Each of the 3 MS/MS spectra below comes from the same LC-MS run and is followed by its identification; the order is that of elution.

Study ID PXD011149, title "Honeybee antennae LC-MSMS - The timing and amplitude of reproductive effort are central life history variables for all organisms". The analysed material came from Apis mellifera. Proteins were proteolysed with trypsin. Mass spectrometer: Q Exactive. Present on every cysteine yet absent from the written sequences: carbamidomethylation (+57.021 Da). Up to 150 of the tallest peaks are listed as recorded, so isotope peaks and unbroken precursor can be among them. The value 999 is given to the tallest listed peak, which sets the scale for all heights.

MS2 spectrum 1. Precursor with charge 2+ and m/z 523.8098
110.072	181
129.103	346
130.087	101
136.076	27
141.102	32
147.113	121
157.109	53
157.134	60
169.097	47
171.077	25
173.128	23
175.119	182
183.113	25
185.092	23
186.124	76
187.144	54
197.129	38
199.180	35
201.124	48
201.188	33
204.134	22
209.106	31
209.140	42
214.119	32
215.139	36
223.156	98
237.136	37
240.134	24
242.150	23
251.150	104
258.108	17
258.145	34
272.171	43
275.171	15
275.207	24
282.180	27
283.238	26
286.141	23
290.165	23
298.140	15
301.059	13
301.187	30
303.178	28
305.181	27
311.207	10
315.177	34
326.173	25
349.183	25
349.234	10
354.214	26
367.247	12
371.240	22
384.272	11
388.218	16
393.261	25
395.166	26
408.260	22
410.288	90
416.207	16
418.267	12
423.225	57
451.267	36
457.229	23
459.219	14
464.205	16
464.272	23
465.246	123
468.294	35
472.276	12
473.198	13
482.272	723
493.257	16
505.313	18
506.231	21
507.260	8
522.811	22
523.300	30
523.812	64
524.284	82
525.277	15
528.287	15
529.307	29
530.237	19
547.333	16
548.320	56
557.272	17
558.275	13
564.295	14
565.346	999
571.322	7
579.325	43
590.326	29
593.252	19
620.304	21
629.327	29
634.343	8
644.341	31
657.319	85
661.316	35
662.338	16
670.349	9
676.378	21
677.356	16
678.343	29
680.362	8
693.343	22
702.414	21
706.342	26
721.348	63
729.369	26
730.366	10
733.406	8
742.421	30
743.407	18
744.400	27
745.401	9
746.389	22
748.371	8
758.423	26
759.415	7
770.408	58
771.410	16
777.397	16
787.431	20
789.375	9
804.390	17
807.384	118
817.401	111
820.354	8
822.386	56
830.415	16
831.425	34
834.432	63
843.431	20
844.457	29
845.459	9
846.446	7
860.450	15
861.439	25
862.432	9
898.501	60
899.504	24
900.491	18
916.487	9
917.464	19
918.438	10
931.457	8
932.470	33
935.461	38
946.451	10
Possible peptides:
1. RPIDPPPVR, probability 98%
Formula: C47H79N15O12 | Theoretical neutral mass: 1045.6033 Da | Protein's organism: Apis mellifera
Matched peaks: y1 (175.119); y3 (371.240); y4 (468.294); y5 (565.346); b3 (367.247); b4 (482.272); b5 (579.325); b5 2+ (290.165); b6 (676.378); y1-H2O (157.109); y3-NH3 (354.214); y4-NH3 (451.267); y5-NH3 (548.320); b2-NH3 (237.136); b3-H2O (349.234); b4-NH3 (465.246); parent 2+ (523.812); internal-PID (326.173); internal-PIDP (423.225)
Probable second peptide in the scan: IQTLEDSSR/2 at m/z 524.77, with b2 (242.150); y3 (349.183); y5 (593.252); y6 (706.342); y7 (807.384)

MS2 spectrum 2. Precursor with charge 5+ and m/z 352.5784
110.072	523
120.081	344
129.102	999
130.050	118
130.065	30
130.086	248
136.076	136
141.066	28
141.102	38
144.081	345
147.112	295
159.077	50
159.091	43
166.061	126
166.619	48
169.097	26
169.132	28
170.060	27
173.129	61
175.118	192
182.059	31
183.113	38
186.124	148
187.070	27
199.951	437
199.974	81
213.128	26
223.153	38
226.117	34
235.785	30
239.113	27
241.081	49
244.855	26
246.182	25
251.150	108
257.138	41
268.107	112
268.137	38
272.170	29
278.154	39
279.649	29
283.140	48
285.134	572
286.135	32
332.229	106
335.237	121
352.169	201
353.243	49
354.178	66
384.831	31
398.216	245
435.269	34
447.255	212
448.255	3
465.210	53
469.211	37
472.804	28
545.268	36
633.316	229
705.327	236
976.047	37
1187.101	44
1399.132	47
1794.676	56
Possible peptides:
1. FHIEEEGKGVGEDGKK, probability 90%
Formula: C76H119N21O27 | Theoretical neutral mass: 1757.8584 Da | Protein's organism: Apis mellifera
Matched peaks: y1 (147.112); y3 (332.229); y3 2+ (166.619); y4 (447.255); y6 (633.316); b2 (285.134); b3 (398.216); y1-H2O (129.102); y1-NH3 (130.086); y5-H2O 2+ (279.649); a2 (257.138); internal-EG-CO (159.077); internal-GK (186.124); internal-EG (187.070); internal-HI-CO (223.153); internal-HI (251.150); immonium H (110.072); immonium F (120.081); b2 13C (286.135); y4 13C (448.255)

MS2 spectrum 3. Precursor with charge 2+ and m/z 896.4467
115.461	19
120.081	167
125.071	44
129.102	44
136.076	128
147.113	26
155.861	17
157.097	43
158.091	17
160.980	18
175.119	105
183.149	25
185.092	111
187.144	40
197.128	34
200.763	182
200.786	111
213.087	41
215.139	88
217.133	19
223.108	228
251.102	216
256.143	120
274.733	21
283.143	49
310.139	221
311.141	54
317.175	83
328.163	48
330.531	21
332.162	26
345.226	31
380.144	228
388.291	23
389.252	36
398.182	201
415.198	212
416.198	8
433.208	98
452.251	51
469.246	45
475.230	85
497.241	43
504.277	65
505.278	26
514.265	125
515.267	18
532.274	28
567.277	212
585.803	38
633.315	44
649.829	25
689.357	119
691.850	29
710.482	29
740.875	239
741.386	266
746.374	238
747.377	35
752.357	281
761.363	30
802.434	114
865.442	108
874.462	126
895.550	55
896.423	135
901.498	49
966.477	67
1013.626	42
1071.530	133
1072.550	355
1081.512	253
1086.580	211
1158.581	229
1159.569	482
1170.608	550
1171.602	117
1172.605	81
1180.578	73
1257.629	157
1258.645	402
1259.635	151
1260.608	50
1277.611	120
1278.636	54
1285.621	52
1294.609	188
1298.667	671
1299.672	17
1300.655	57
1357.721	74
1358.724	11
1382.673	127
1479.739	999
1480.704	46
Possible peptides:
1. LTPWNVDTIGQDGFTK, probability 99%
Formula: C81H122N20O26 | Theoretical neutral mass: 1790.8839 Da | Protein's organism: Apis mellifera
Matched peaks: y1 (147.113); y4 (452.251); y5 (567.277); y7 (752.357); y8 (865.442); y9 (966.477); y10 (1081.512); y11 (1180.578); y12 (1294.609); y13 (1480.704); b2 (215.139); y1-H2O (129.102); y9-NH3 2+ (475.230); y12-NH3 (1277.611); b2-H2O (197.128); a2 (187.144); immonium F (120.081)
Probable second peptide in the scan: SPFTVVSPLDLNQESR/2 at m/z 894.96, with y1 (175.119); b2 (185.092); b3 (332.162); b4 (433.208); b5 (532.274); y6 (746.374)